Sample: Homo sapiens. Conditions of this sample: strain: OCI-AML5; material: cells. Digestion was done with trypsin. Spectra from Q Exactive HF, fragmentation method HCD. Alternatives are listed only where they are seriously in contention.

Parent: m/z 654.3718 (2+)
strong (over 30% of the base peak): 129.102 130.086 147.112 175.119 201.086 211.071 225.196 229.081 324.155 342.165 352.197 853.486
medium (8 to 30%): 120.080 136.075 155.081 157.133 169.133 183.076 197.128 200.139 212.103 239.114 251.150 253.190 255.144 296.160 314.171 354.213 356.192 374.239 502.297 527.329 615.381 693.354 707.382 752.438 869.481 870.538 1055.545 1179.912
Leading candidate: [Delta:H(2)C(2)]-DSLLTHIQNLK
Estimated probability: 0.85
PTMs: an acetaldehyde adduct on the N-terminus
Mass error: +3.5 ppm
Share of listed intensity explained: 62%
Protein match: Transportin-3 (TNPO3, Q9Y5L0)
Organism: Homo sapiens
Precursor neutral mass: 1306.729 Da
Order not fixed by the main ion series: D1-S2, N9-L10
Marked peaks: 229.08 b2, 211.07 b2-18, 201.09 a2, 129.10 y1-18, 147.11 y1, 130.09 y1-17, 324.16 b3-18, 352.20 int. LTH, 342.17 b3, 853.49 y7, 615.38 y5, 752.44 y6, 314.17 a3, 502.30 y4, 239.11 int. TH, 374.24 y3, 356.19 int. IQN, 251.15 int. HI, 693.35 b6